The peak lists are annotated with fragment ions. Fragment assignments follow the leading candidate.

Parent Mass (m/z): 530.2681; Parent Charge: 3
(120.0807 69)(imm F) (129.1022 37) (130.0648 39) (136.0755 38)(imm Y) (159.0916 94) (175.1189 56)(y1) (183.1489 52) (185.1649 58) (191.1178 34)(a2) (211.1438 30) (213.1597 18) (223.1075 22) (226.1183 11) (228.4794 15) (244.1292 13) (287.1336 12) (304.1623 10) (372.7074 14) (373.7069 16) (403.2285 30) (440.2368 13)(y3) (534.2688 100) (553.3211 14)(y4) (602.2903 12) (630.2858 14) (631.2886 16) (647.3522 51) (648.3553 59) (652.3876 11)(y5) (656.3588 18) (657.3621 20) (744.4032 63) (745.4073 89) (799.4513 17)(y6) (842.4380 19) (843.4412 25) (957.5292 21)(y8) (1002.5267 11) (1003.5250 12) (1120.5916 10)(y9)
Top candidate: AFSYYSAFVLHQR
Confidence in the match: 99%
PTMs: none
Calculated monoisotopic mass: 1587.7834 Da
Precursor mass error: -0.6 ppm
Intensity explained: 22%
Bonds covered: 7 of 12
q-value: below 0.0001
Source protein: Zinc finger protein 892 (ZNF892, A0A087WUV0)
Protein's organism: Homo sapiens
Order not fixed by the main ion series: A1-Y4, S6-A7, H11-Q12

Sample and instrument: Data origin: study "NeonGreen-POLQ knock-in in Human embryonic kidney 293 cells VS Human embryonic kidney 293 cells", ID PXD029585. Organism(s): Homo sapiens. The sample: strain: HEK-293T; material: nuclear extract; extract: mNeonGreen-Trap immunoprecipitation. Digest: trypsin. Spectra were acquired by HCD fragmentation; the instrument was Orbitrap Exploris 480.